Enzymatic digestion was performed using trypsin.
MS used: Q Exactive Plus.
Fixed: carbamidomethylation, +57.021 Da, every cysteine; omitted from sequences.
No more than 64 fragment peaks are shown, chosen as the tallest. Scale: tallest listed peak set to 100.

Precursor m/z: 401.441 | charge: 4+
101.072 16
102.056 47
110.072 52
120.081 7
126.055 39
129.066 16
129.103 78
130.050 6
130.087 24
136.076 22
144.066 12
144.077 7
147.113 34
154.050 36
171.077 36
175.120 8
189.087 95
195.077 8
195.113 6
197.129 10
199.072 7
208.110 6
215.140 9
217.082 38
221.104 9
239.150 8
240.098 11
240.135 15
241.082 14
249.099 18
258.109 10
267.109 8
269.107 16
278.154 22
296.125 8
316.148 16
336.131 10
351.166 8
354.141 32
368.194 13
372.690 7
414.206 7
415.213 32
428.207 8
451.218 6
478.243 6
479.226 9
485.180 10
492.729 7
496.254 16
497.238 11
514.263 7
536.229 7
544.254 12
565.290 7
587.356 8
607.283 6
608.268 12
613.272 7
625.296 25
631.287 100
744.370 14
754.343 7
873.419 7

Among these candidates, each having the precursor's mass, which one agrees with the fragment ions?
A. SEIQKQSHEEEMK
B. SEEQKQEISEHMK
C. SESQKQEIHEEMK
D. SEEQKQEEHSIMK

Pick B, SEEQKQEISEHMK. Ion types: b and y; matched: 4 for A, 12 for B, 4 for C and 7 for D.

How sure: 99%
Assigned peaks: {"immonium Q": 101.072, "immonium E": 102.056, "immonium H": 110.072, "y1-18": 129.103, "y1-17": 130.087, "y1": 147.113, "a2": 189.087, "b2-18": 199.072, "y3^2+": 208.110, "b2": 217.082, "int(EQ-18)": 240.098, "int(EH-18)": 249.099, "int(EQ)": 258.109, "int(EH)": 267.109, "int(HM)": 269.107, "y2": 278.154, "y5^2+": 316.148, "int(SEH-18)": 336.131, "int(SEH)": 354.141, "y6^2+": 372.690, "y3": 415.213, "y7-18^2+": 428.207, "int(SEHM)": 485.180, "y8-17^2+": 492.729, "int(EQKQ)": 514.263, "y4": 544.254, "y9^2+": 565.290, "y5-18": 613.272, "y5": 631.287, "y6": 744.370, "y7": 873.419}